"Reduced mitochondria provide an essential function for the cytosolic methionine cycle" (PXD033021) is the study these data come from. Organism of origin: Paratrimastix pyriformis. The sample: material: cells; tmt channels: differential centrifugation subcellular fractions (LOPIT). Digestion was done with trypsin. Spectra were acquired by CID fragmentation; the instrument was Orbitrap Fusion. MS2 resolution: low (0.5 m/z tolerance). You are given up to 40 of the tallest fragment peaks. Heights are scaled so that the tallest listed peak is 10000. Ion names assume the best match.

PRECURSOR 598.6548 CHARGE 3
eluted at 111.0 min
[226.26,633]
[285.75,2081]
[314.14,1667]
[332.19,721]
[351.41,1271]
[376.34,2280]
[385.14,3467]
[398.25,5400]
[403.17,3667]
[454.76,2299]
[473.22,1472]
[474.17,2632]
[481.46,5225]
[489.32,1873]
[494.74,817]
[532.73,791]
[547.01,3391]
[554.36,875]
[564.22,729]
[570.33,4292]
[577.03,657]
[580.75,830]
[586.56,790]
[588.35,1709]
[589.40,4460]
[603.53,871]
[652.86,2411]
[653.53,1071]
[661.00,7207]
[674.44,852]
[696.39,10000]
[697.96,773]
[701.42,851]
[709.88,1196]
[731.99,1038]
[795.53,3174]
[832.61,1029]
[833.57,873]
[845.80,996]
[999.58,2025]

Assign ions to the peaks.
y3^2 at 285.75, b3-H2O at 314.14, b3 at 332.19, y1 at 376.34, b8-H2O^2 or b4-H2O at 385.14, y5^2 at 398.25, b4 at 403.17, y6^2 at 454.76, y2 at 473.22, b5 at 474.17, y3 at 570.33, b6 at 589.40, y9^2 at 603.53, y10^2 at 661.00, y11^2 at 696.39, b14^2 at 709.88, y12^2 at 731.99, y5 at 795.53, b10 at 999.58

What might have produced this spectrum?
(+42.01)-SDSAADPTVLPQPPK(+229.16)
Chance of being right: 0.99

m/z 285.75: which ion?
Assignment for m/z 285.75: y3^2, i.e. the last 3 residues (PPK), charge 2+.

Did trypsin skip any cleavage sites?
No.